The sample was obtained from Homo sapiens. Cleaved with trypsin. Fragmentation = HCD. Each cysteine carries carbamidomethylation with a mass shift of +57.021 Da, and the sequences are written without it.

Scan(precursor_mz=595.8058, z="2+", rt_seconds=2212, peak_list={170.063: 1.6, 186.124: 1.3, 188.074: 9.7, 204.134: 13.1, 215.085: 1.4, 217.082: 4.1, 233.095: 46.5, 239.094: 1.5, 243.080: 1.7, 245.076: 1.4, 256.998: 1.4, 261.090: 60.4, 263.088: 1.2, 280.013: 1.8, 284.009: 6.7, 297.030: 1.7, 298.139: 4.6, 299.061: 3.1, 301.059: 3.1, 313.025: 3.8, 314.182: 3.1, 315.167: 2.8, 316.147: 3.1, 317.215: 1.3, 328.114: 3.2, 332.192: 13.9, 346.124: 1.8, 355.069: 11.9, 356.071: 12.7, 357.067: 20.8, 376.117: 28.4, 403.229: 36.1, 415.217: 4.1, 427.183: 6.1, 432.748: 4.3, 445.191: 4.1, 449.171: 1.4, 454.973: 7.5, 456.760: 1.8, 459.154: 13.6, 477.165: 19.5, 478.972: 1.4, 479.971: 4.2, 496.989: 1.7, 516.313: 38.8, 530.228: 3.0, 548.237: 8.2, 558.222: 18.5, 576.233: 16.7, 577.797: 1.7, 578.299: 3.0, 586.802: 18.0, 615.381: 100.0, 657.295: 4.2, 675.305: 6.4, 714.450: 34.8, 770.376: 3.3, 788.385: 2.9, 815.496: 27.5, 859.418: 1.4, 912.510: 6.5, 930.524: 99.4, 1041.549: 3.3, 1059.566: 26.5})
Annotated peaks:
- y2-H2O, 186.124
- y2, 204.134
- int. DT, 217.082
- a2, 233.095
- b2-H2O, 243.080
- int. Q[Deamidated]D, 245.076
- b2, 261.090
- int. DTV-H2O, 298.139
- y3-H2O, 314.182
- y3-NH3, 315.167
- int. DTV, 316.147
- int. Q[Deamidated]DT-H2O, 328.114
- y3, 332.192
- int. Q[Deamidated]DT, 346.124
- b3, 376.117
- y4, 403.229
- int. DTVV, 415.217
- int. Q[Deamidated]DTV, 445.191
- a4, 449.171
- y9-H2O++, 456.760
- b4-H2O, 459.154
- b4, 477.165
- y5, 516.313
- a5, 548.237
- b5-H2O, 558.222
- b5, 576.233
- parent-H2O++, 586.802
- y6, 615.381
- b6-H2O, 657.295
- b6, 675.305
- y7, 714.450
- b7-H2O, 770.376
- b7, 788.385
- y8, 815.496
- b8, 859.418
- y9-H2O, 912.510
- y9, 930.524
- y10-H2O, 1041.549
- y10, 1059.566
Match: MQ[Deamidated]DTVVLAQGK
Posterior probability: 99%
Precursor mass error: -3.5 ppm; Organism: Homo sapiens; Observed mass: 1189.597 Da; Order taken from the database: G10-K11